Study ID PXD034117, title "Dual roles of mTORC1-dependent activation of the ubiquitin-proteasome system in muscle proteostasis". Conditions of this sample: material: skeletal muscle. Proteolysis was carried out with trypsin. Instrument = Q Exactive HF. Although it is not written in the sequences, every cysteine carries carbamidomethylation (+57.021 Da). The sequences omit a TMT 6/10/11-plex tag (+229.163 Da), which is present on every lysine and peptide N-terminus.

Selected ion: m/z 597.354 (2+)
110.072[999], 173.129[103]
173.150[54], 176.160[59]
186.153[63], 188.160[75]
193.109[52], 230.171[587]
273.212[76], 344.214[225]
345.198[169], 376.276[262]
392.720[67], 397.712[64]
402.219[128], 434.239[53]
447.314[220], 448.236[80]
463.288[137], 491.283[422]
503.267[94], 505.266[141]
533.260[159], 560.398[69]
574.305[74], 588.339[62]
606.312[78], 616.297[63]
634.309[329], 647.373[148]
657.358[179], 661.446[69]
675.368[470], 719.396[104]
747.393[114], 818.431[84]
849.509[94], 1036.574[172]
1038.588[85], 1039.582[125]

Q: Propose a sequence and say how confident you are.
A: DGMTIAK 0.99

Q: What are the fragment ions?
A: cleaved tag 230.171, b1 345.198, y1 376.276, b2 402.219, y2 447.314, a3 505.266, b3 533.260, y3 560.398, a4 606.312, b4-H2O 616.297, b4 634.309, y4 661.446, a5 719.396, b5 747.393, b6 818.431, y6 849.509